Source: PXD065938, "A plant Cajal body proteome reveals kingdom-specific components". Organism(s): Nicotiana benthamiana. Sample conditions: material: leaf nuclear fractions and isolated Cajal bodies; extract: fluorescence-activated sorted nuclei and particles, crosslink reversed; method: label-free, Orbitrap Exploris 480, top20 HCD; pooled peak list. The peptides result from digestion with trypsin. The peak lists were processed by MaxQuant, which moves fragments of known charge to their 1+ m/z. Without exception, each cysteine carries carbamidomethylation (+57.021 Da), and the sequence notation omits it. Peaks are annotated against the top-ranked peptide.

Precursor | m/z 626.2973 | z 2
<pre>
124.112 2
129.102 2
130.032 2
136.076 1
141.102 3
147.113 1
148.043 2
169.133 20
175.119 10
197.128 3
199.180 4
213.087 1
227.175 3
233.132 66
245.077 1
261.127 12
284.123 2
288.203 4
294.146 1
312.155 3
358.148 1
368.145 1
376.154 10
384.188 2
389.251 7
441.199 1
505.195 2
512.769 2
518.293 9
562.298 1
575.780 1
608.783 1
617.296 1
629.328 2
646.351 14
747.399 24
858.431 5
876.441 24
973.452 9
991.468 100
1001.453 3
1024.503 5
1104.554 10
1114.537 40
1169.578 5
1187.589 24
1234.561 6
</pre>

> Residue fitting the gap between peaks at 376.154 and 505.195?
A difference of 129.041 is observed; it matches glutamate (E), residue mass 129.043.

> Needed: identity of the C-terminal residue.
R = arginine.

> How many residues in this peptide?
Peptide length = 10 residues.

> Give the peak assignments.
y1 +R 175.119
y2 +L 288.203
y3 +T 389.251
y4 +E 518.293
y5 +Q 646.351
y6 +T 747.399
y7 +E 876.441
y8 +D 991.468
y9 +I 1104.554
b2 +M[Oxidation]I 261.127
b3 +D 376.154
b4 +E 505.195
y5-NH3 629.328
y7-H2O 858.431
y8-H2O 973.452
b2-CH4SO 197.128
b3-CH4SO 312.155
b4-CH4SO 441.199
a2 233.132
parent-H2O 2+ 617.296
DE internal 245.077

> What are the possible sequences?
M[Oxidation]IDETQETLR
Confidence: near certain, 99%

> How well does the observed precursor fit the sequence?
Calc. m/z 626.2979, error -1.0 ppm.

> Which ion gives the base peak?
m/z 991.468: y8, the last 8 residues (DETQETLR), charge 1+.

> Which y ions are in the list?
y1, y2, y3, y4, y5, y6, y7, y8 and y9.

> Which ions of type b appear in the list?
b2, b3 and b4.